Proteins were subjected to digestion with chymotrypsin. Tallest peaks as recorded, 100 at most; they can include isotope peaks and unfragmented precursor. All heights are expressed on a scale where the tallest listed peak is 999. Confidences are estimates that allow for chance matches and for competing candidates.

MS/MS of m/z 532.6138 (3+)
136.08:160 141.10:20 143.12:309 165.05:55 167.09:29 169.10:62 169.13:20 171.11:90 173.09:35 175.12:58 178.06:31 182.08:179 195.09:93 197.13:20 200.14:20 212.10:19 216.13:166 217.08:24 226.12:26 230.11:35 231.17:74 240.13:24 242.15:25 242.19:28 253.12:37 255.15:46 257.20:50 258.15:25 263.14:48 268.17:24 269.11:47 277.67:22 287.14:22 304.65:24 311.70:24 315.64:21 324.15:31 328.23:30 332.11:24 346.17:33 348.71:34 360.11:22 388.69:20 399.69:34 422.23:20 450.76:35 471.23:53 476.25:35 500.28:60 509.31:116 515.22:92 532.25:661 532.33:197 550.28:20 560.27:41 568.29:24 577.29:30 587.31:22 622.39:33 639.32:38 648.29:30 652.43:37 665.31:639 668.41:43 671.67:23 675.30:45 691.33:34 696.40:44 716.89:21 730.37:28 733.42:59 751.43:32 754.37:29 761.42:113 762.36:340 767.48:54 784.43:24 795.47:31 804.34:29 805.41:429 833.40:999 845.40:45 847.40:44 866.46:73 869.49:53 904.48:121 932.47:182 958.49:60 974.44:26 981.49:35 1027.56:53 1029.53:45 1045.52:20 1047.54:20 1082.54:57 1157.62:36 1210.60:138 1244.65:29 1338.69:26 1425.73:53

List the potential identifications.
#1 GISKGATDDEIKKAY: 99%

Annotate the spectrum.
mz,ion
182.08,y1
253.12,y2
509.31,y4
622.39,y5
311.70,y5^2+
751.43,y6
866.46,y7
981.49,y8
1082.54,y9
577.29,y10^2+
1210.60,y11
1338.69,y12
1425.73,y13
171.11,b2
258.15,b3
730.37,b8
845.40,b9
974.44,b10
733.42,y6-H2O
568.29,y10-H2O^2+
240.13,b3-H2O
143.12,a2
212.10,internal-GAT-H2O
230.11,internal-GAT
328.23,internal-KKA
332.11,internal-TDD
360.11,internal-DDE
136.08,imm Y

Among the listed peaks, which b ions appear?
b2, b3, b8, b9 and b10.

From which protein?
DnaJ homolog subfamily B member 13 (dnj-13, Q20774), residues 10 to 24.

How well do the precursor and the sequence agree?
The mass error is -0.4 ppm, as the calculated m/z is 532.6140.

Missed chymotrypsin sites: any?
None.